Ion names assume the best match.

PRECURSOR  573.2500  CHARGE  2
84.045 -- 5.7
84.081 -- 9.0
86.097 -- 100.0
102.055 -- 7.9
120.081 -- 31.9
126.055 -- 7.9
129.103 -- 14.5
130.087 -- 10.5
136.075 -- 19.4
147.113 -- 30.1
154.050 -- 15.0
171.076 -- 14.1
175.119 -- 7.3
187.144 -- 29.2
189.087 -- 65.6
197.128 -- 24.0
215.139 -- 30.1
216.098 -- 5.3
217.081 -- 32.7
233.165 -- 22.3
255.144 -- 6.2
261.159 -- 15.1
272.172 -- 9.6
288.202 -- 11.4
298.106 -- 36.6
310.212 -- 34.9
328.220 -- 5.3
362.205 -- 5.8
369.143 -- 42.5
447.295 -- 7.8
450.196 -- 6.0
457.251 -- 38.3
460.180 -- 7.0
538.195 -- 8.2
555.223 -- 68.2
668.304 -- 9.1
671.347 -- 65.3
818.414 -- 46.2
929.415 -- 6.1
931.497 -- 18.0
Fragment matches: y1 +K (147.11), y2 +C[Trioxidation] (298.11), y3 +A (369.14), y4 +W (555.22), y5 +I (668.30), y8 +GGF (929.42), b2 +SE (217.08), y1-H2O (129.10), y1-NH3 (130.09), y4-NH3 (538.20), b5-H2O (460.18), a2 (189.09), int(FI-CO) (233.17), int(FI) (261.16), imm E-H2O (84.05), imm K-NH3 (84.08), imm L/I (86.10), imm E (102.06), imm F (120.08)
Potential peptides:
#1 SEGGFIWAC[Trioxidation]K	90%
Molecular formula: C50H72N12O17S | Calculated mass: 1144.4859 Da | Share of listed intensity explained: 56% | Taxon: Bos taurus | Neutral mass: 1144.485 Da

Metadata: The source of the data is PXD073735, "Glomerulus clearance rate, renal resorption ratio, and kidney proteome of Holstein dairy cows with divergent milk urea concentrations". Source species: Bos taurus. Recorded for this sample: strain: German Holstein; material: kidney cortex and medulla; medium: total mixed ration, 15% crude protein. Digestion: trypsin. Instrument used: Q Exactive HF.